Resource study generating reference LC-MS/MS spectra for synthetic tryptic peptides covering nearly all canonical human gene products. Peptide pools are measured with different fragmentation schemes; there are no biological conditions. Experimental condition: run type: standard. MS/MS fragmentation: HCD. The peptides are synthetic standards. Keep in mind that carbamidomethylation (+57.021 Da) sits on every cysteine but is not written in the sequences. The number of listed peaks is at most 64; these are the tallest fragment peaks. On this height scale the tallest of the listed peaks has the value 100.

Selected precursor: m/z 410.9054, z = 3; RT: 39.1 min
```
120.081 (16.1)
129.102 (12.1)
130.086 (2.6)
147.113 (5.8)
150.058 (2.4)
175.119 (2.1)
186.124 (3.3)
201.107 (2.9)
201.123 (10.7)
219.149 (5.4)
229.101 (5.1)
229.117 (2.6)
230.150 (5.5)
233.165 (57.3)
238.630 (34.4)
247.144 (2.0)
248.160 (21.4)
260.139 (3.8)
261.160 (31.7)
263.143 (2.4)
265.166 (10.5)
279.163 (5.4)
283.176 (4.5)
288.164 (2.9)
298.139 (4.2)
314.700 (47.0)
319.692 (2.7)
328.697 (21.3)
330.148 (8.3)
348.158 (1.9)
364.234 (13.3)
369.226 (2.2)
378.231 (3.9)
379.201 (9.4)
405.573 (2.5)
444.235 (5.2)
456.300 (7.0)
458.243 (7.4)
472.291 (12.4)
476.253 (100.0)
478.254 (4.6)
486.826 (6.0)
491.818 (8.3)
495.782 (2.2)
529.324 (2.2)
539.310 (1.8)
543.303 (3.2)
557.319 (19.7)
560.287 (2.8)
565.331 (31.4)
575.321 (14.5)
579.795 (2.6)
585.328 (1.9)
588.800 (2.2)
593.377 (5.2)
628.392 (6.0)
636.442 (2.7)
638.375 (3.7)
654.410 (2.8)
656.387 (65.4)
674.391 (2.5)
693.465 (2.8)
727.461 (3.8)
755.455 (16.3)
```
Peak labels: 476.253 [y4]; 656.387 [b5]; 238.630 [y4^2]; 565.331 [y9^2]; 248.160 [y2]; 328.697 [b5^2]; 557.319 [b4]; 755.455 [b6]; 575.321 [y5]; 472.291 [y8^2]; 129.102 [y1-H2O]; 379.201 [y3]; 330.148 [int PMT]; 458.243 [y4-H2O]; 628.392 [a5]; 147.113 [y1]; 230.150 [y2-H2O]; 279.163 [b4^2]; 444.235 [b3]; 229.101 [int PM]; 378.231 [b6^2]; 727.461 [a6]; 260.139 [a2]; 638.375 [b5-H2O]; 201.107 [int PM-CO]; 288.164 [y5^2]; 319.692 [b5-H2O^2]; 130.086 [y1-NH3]; 674.391 [y6]; 529.324 [a4]; 369.226 [b6-H2O^2]; 539.310 [b4-H2O]
Putative IDs:
#1 TWRIVVPMTK (confidence 0.99)
PTMs: none | Precursor mass error: -0.9 ppm | Matched intensity: 62% | Bonds covered: 9 of 9 | Order taken from the database: none